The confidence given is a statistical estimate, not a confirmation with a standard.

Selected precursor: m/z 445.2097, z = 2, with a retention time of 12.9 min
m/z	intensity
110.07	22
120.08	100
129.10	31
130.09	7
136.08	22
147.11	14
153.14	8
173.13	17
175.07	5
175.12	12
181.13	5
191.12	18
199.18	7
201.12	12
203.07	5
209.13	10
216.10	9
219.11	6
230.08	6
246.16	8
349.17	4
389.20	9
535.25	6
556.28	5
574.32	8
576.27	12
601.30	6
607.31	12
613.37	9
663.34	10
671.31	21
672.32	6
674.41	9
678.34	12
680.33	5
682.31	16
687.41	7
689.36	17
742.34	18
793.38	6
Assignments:
- 120.08: imm(F)
- 129.10: y1-18
- 130.09: y1-17
- 136.08: imm(Y)
- 147.11: y1
- 191.12: a2
- 219.11: b2
- 556.28: y4
- 607.31: y5-64
- 671.31: y5
- 678.34: y6-64
- 742.34: y6
Likeliest peptide: FADYM[+15.9949]VK
ID confidence: very high, 98%
Other candidates: none found
Mods: oxidation on M5; Precursor error: -0.3 ppm; Matched intensity: 51%; Backbone bonds with an ion: 4 of 6; Neutral mass: 888.405 Da; Order not fixed by the main ion series: Y4-V6

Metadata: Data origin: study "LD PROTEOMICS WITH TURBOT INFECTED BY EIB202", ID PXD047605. This sample is of Scophthalmus maximus origin. Sample conditions: material: liver lipid droplets; time: 48 hours post-injection; treatment: PBS injection (control). The proteins underwent trypsin digestion. Mass spectrometer: Q Exactive HF. Fragmentation method: HCD.